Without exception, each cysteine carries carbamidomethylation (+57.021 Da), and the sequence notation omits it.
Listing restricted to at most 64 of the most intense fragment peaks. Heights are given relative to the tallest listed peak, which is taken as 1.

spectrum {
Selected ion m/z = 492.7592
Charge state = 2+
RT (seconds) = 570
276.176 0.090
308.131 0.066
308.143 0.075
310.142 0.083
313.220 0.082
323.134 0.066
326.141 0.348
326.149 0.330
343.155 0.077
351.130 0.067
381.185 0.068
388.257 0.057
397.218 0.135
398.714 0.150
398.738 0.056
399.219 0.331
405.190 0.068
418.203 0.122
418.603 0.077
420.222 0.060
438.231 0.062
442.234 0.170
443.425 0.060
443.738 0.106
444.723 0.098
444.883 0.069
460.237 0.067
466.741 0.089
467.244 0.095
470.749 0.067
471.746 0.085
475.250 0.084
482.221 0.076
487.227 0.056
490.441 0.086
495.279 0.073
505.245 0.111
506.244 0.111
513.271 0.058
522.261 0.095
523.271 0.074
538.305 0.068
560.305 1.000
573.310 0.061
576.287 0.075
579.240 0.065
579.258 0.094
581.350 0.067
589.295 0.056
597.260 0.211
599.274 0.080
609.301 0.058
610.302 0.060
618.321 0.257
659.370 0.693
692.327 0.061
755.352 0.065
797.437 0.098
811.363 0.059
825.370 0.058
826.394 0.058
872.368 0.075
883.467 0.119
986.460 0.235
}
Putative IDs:
#1 THSVLNDAK: likely, 70%
#2 TSHVLNDAK: long shot, 15%
Assigned peaks for the first candidate: 308.131 (b3-H2O+) | 326.149 (b3+) | 442.234 (y8++) | 538.305 (b5+) | 560.305 (y5+) | 659.370 (y6+) | 883.467 (y8+)

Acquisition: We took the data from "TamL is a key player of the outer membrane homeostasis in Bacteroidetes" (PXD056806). Sample from Flavobacterium johnsoniae. Sample conditions: medium: CYE medium. Proteolysis was carried out with trypsin. Instrument of acquisition: timsTOF Pro.